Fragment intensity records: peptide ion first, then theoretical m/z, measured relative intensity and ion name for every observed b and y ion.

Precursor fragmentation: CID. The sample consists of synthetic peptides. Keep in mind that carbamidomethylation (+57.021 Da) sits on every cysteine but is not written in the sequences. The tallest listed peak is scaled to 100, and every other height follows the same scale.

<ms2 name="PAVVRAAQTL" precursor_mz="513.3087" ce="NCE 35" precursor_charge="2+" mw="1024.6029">
<moz>169.097 233.150 262.171 268.166 333.208 361.208 367.234 397.238 429.264 432.245 447.761 464.782 503.282 523.335 594.372 659.383 665.409 758.452 793.468 857.520 894.516 928.557</moz>
<y>19 24 1 16 2 9 6 44 1 2 100 4 4 14 9 17 34 28 53 36 7 8</y>
<ion>"b2+" "y2+" "b5++" "b3+" "b7++" "y3+" "b4+" "b8++" "y8++" "y4+" "b9++" "y9++" "y5+" "b5+" "b6+" "y6+" "b7+" "y7+" "b8+" "y8+" "b9+" "y9+"</ion>
</ms2>

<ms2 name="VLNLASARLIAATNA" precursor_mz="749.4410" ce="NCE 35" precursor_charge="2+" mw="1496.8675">
<moz>305.146 327.203 376.183 413.251 440.287 447.220 494.283 511.324 526.335 560.304 561.853 586.343 597.372 598.356 643.365 647.896 669.393 673.388 704.917 825.494 829.489 900.526 938.578 987.558 1051.662 1058.595 1122.699 1171.679 1193.736 1294.784 1398.806</moz>
<y>18 1 15 1 2 25 4 3 4 9 6 5 15 8 5 42 33 11 100 8 12 6 9 7 89 4 46 1 52 16 1</y>
<ion>"y3+" "b3+" "y4+" "b8++" "b4+" "y5+" "y10++" "b5+" "b10++" "y6+" "b11++" "y12++" "b12++" "b6+" "y13++" "b13++" "b7+" "y7+" "b14++" "b8+" "y8+" "y9+" "b9+" "y10+" "b10+" "y11+" "b11+" "y12+" "b12+" "b13+" "y14+"</ion>
</ms2>

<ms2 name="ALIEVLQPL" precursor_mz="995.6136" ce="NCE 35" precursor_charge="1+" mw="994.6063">
<moz>298.213 357.213 427.255 470.297 526.324 569.366 639.408 698.408 767.466 811.492 864.519</moz>
<y>1 1 3 3 28 1 42 1 100 1 19</y>
<ion>"b3+" "y3+" "b4+" "y4+" "b5+" "y5+" "b6+" "y6+" "b7+" "y7+" "b8+"</ion>
</ms2>

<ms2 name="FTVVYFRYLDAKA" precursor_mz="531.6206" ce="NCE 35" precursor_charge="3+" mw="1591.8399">
<moz>218.150 249.123 259.153 289.187 340.684 348.192 404.214 447.260 457.250 492.269 517.298 538.782 573.801 595.324 610.324 623.335 652.837 672.869 680.361 688.356 723.393 752.403 757.392 836.462 913.493 983.531 1076.556 1146.594 1189.641 1304.667 1375.704</moz>
<y>1 16 1 15 1 2 3 5 4 7 8 1 26 2 1 40 12 100 2 1 23 1 1 1 1 1 1 1 1 1 1</y>
<ion>"y2+" "b2+" "y5++" "y3+" "y6++" "b3+" "y4+" "b4+" "b7++" "y8++" "y5+" "b8++" "y9++" "b9++" "b5+" "y10++" "b10++" "y11++" "y6+" "b11++" "y12++" "b12++" "b6+" "y7+" "b7+" "y8+" "b8+" "y9+" "b9+" "b10+" "b11+"</ion>
</ms2>